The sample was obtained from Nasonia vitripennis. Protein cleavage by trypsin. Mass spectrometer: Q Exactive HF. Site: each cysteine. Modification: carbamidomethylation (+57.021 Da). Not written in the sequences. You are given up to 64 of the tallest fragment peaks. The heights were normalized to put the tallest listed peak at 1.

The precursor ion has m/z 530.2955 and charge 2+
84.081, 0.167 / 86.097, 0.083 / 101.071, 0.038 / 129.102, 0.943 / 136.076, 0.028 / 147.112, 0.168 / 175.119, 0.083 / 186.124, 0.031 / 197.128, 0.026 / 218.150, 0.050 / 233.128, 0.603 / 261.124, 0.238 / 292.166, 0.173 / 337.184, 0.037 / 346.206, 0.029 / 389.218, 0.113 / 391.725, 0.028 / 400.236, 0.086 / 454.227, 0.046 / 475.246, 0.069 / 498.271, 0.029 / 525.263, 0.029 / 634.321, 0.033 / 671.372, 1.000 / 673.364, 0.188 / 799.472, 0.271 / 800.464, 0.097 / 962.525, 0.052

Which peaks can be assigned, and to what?
84.081 [immonium K-17]; 101.071 [immonium Q]; 129.102 [y1-18]; 136.076 [immonium Y]; 147.112 [y1]; 197.128 [PV internal]; 218.150 [y2]; 233.128 [a2]; 261.124 [b2]; 292.166 [YK internal]; 346.206 [y3]; 389.218 [b3]; 391.725 [y7-17^2]; 400.236 [y7^2]; 454.227 [PVEQ internal]; 475.246 [y4]; 525.263 [PVEQA internal]; 671.372 [y6]; 799.472 [y7]; 962.525 [y8]

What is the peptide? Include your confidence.
1. PYKPVEQAK - very high

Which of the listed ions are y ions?
y1, y2, y3, y4, y6, y7 and y8.

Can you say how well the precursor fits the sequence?
Computed m/z 530.2953, giving +0.4 ppm error.

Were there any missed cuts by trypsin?
No missed cleavages.